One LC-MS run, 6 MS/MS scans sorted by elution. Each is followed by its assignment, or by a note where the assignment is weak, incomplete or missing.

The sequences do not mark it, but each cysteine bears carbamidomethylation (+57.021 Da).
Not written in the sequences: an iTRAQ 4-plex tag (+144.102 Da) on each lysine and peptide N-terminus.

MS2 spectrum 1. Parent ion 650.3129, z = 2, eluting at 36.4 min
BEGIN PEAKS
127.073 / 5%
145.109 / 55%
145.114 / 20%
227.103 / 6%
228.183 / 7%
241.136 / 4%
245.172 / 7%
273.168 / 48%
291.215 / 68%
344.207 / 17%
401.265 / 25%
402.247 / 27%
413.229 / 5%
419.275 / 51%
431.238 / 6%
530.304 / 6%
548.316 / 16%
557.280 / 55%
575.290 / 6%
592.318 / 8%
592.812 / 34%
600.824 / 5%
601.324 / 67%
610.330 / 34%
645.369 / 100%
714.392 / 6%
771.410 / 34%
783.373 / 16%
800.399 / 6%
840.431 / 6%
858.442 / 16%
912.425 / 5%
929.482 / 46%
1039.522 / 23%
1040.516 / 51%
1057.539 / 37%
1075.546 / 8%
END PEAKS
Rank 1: QASGS(ph)PEQK
Assignment confidence: firm
Chemical formula: C45[13C]6H87N14[15N]2O21P
Theoretical neutral mass: 1298.6111 Da
Fragment assignments: [(291.215, "y1"), (419.275, "y2"), (548.316, "y3"), (645.369, "y4"), (273.168, "b1"), (344.207, "b2"), (431.238, "b3"), (401.265, "y2-H2O"), (402.247, "y2-NH3"), (530.304, "y3-H2O"), (714.392, "y5-H3PO4"), (771.410, "y6-H3PO4"), (858.442, "y7-H3PO4"), (929.482, "y8-H3PO4"), (413.229, "b3-H2O"), (557.280, "b5-H3PO4"), (783.373, "b7-H3PO4"), (245.172, "a1"), (601.324, "precursor-H3PO4²⁺"), (227.103, "internal PE"), (145.109, "cleaved tag")]

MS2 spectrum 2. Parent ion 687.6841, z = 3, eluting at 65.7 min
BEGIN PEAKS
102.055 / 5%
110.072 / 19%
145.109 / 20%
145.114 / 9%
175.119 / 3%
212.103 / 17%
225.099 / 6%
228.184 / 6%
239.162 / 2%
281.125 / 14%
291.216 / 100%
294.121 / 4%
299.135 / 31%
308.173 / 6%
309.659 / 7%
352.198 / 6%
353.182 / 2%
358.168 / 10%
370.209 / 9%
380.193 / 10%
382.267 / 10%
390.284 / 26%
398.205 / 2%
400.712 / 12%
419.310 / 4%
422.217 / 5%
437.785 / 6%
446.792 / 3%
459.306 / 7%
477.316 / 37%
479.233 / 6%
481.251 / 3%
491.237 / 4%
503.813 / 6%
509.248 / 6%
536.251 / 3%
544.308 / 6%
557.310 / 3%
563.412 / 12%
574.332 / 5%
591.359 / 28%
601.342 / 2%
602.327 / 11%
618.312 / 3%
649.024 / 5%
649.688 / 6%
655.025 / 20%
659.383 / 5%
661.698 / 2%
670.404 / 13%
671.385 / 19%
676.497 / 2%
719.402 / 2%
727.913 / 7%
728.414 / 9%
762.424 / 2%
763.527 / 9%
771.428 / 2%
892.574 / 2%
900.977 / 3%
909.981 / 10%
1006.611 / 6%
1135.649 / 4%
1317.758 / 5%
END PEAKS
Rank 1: YNSHS(ph)LENESIKK
Assignment confidence: firm
Chemical formula: C78[13C]9H142N22[15N]3O30P
Theoretical neutral mass: 2060.0305 Da
Fragment assignments: [(291.216, "y1"), (563.412, "y2"), (676.497, "y3"), (763.527, "y4"), (382.267, "y4²⁺"), (892.574, "y5"), (446.792, "y5²⁺"), (1006.611, "y6"), (503.813, "y6²⁺"), (1135.649, "y7"), (308.173, "b1"), (422.217, "b2"), (509.248, "b3"), (437.785, "y5-H2O²⁺"), (1317.758, "y9-H3PO4"), (659.383, "y9-H3PO4²⁺"), (727.913, "y10-H3PO4²⁺"), (771.428, "y11-H3PO4²⁺"), (491.237, "b3-H2O"), (358.168, "b5-H3PO4²⁺"), (479.233, "b7-H3PO4²⁺"), (536.251, "b8-H3PO4²⁺"), (481.251, "a3"), (655.025, "precursor-H3PO4³⁺"), (225.099, "internal SH"), (102.055, "imm. E"), (110.072, "imm. H"), (145.109, "cleaved tag"), (728.414, "y10-H3PO4²⁺ iso1")]

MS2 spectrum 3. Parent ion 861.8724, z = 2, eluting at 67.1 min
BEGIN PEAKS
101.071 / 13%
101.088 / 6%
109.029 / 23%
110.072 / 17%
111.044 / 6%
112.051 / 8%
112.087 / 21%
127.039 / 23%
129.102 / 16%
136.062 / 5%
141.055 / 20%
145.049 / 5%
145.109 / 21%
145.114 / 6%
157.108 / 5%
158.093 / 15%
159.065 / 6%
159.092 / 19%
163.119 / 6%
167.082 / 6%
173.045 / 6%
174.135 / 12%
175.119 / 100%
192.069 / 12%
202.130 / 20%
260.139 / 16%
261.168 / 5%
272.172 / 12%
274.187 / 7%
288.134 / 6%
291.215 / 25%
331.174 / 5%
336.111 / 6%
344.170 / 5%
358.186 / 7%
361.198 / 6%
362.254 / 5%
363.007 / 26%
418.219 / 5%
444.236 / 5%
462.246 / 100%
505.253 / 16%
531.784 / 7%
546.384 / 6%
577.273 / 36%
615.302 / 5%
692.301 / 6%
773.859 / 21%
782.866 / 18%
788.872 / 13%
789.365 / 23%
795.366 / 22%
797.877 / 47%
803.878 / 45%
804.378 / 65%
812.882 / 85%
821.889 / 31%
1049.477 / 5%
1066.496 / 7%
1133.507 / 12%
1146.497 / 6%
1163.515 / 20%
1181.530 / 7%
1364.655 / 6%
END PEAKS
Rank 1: GSS(ph)FQSGRDDTWR
Assignment confidence: tentative
Other possibilities: GSSFQS(ph)GRDDTWR (speculative); GS(ph)SFQSGRDDTWR (speculative)
Fragment assignments for the first candidate: [(175.119, "y1"), (361.198, "y2"), (462.246, "y3"), (577.273, "y4"), (692.301, "y5"), (202.130, "b1"), (157.108, "y1-H2O"), (158.093, "y1-NH3"), (344.170, "y2-NH3"), (444.236, "y3-H2O"), (358.186, "b3-H3PO4"), (505.253, "b4-H3PO4"), (1163.515, "b10-H3PO4"), (174.135, "a1"), (261.168, "a2"), (812.882, "precursor-H3PO4²⁺"), (101.071, "imm. Q"), (112.087, "imm. R-NH3"), (159.092, "imm. W"), (145.109, "cleaved tag")]

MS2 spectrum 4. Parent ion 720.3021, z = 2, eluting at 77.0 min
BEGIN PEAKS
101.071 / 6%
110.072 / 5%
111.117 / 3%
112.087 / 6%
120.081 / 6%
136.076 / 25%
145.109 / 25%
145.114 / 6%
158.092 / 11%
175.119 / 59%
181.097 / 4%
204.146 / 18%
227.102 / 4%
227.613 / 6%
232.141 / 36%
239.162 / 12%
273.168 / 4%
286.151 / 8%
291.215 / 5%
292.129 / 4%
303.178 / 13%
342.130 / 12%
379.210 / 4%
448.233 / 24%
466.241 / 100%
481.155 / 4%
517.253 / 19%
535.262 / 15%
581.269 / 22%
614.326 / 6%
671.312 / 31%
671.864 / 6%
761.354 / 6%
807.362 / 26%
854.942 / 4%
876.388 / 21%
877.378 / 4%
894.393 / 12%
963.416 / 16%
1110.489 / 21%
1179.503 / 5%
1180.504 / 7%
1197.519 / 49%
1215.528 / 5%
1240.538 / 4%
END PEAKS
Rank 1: SFS(ph)SPEDYQR
Assignment confidence: firm
Chemical formula: C56[13C]3H87N15[15N]O24P
Theoretical neutral mass: 1438.5888 Da
Fragment assignments: [(175.119, "y1"), (303.178, "y2"), (466.241, "y3"), (581.269, "y4"), (807.362, "y6"), (894.393, "y7"), (232.141, "b1"), (379.210, "b2"), (158.092, "y1-NH3"), (286.151, "y2-NH3"), (963.416, "y8-H3PO4"), (1110.489, "y9-H3PO4"), (448.233, "b3-H3PO4"), (535.262, "b4-H3PO4"), (761.354, "b6-H3PO4"), (876.388, "b7-H3PO4"), (204.146, "a1"), (671.312, "precursor-H3PO4²⁺"), (227.102, "internal PE"), (292.129, "internal YQ"), (342.130, "internal PED"), (101.071, "imm. Q"), (112.087, "imm. R-NH3"), (120.081, "imm. F"), (136.076, "imm. Y"), (145.109, "cleaved tag")]

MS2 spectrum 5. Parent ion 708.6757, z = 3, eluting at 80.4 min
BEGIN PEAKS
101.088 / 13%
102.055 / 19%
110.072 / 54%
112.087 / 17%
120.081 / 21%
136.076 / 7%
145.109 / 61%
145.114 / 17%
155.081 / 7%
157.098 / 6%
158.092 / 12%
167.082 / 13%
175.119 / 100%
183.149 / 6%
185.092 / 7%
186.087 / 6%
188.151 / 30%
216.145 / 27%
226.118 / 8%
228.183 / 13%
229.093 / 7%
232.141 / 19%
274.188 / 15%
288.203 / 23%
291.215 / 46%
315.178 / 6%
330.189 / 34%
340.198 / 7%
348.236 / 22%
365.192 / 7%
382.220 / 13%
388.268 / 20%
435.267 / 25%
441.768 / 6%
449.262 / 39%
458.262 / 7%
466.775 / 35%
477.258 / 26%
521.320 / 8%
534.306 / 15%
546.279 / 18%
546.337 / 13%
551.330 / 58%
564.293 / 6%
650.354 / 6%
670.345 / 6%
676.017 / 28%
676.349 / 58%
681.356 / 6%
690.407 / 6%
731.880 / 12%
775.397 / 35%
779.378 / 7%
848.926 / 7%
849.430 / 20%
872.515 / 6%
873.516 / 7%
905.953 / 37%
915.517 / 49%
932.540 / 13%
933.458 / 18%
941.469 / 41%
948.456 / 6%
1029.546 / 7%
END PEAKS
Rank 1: ANFSTNNSNPGARPPS(ph)LR
Assignment confidence: firm
Chemical formula: C83[13C]3H139N29[15N]O31P
Theoretical neutral mass: 2123.0031 Da
Fragment assignments: [(175.119, "y1"), (288.203, "y2"), (933.458, "y8"), (216.145, "b1"), (330.189, "b2"), (477.258, "b3"), (564.293, "b4"), (779.378, "b6"), (158.092, "y1-NH3"), (551.330, "y5-H3PO4"), (932.540, "y9-H3PO4"), (466.775, "y9-H3PO4²⁺"), (681.356, "y13-H3PO4²⁺"), (731.880, "y14-H3PO4²⁺"), (775.397, "y15-H3PO4²⁺"), (848.926, "y16-H3PO4²⁺"), (905.953, "y17-H3PO4²⁺"), (546.279, "b4-H2O"), (188.151, "a1"), (449.262, "a3"), (676.017, "precursor-H3PO4³⁺"), (155.081, "internal PG"), (226.118, "internal PGA"), (229.093, "internal NN"), (382.220, "internal PGAR"), (112.087, "imm. R-NH3"), (120.081, "imm. F"), (145.109, "cleaved tag"), (676.349, "precursor-H3PO4³⁺ iso1")]

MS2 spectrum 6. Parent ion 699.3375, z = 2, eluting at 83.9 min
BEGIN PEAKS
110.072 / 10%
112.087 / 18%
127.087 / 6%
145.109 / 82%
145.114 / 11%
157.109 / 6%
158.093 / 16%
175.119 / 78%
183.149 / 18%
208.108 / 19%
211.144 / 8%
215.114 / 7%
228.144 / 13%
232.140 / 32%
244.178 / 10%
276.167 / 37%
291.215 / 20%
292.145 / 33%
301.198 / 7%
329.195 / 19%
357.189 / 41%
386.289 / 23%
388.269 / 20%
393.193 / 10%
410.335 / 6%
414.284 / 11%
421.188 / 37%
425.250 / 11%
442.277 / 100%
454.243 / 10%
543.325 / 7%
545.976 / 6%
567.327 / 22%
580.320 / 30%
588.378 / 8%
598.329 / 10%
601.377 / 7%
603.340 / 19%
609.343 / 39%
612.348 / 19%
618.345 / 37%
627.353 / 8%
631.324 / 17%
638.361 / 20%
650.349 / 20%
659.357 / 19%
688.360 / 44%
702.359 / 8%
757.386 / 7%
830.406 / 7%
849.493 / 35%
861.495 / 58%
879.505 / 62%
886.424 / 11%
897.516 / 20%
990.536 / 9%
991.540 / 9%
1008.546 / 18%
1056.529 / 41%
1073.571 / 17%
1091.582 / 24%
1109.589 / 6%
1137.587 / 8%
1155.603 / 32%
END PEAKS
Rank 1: M(ox)EPLASS(ph)PLGR
Assignment confidence: fair
Other possibilities: M(ox)EPLAS(ph)SPLGR (speculative)
Fragment assignments for the first candidate: [(175.119, "y1"), (232.140, "y2"), (442.277, "y4"), (292.145, "b1"), (421.188, "b2"), (631.324, "b4"), (702.359, "b5"), (157.109, "y1-H2O"), (158.093, "y1-NH3"), (215.114, "y2-NH3"), (425.250, "y4-NH3"), (598.329, "y6-H3PO4"), (879.505, "y9-H3PO4"), (1008.546, "y10-H3PO4"), (357.189, "b2-CH4SO"), (454.243, "b3-CH4SO"), (567.327, "b4-CH4SO"), (638.361, "b5-CH4SO"), (393.193, "a2"), (650.349, "precursor-H3PO4²⁺"), (112.087, "imm. R-NH3"), (145.109, "cleaved tag")]

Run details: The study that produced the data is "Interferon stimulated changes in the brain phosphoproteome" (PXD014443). The sample was sourced from Mus musculus. Urea/thiourea lysis, reduction/alkylation, trypsin digestion, 4-plex iTRAQ labelling, phosphopeptide enrichment into single, multi and non-phosphorylated pools, offline HILIC fractionation (10 fractions), DDA on Q Exactive Plus. Proteins were cut into peptides with trypsin.